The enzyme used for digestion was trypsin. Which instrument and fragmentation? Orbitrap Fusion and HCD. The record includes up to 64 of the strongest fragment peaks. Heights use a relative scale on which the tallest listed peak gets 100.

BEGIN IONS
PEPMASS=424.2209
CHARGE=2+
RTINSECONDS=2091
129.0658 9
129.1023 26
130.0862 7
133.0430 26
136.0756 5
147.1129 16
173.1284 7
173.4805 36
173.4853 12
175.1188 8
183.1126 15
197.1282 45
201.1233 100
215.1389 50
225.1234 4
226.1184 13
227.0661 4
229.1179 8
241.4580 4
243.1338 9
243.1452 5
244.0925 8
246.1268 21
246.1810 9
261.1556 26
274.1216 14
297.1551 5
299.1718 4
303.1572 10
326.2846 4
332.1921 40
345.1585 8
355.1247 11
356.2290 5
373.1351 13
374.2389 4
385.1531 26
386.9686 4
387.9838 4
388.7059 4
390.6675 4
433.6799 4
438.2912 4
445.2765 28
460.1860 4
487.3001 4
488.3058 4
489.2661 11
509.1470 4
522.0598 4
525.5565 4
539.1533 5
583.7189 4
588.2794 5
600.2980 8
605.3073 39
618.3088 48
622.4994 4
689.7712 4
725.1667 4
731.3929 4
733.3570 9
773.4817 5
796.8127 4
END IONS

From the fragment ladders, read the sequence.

The precursor appears at m/z 424.2209 with charge 2+; its neutral mass is 846.427 Da.

Beginning at water plus a proton (19.018), read the y ions from the C-terminus:
y1 147.1129: +128.0951 = K
y2 261.1556: +114.0427 = N
y3 332.1921: +71.0365 = A
y4 445.2765: +113.0844 = L/I
y5 605.3073: +160.0308 = C(+57.02)
Last y -> MH+ (whole peptide): 242.13 = a gap consistent with E + L/I, or K + N

Reading, N- to C-terminus: <242.13>C[Carbamidomethyl]LANK (unresolved stretches are given as masses). Any L could be I.

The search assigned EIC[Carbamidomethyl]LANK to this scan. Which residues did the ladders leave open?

EI accounts for the 242.13 gap (calc. 242.127).
Total: 846.427 Da calculated, 846.427 Da from the precursor.

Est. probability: 99%
What each peak is:
y1-H2O	129.1023
y1-NH3	130.0862
imm. C(cam)	133.0430
y1	147.1129
a2	215.1389
b2-H2O	225.1234
b2	243.1338
y2-H2O	243.1452
y2	261.1556
internal LAN	299.1718
y5 2+	303.1572
y3	332.1921
internal C[Carbamidomethyl]LA	345.1585
b3-H2O	385.1531
y4	445.2765
y5-NH3	588.2794
y5	605.3073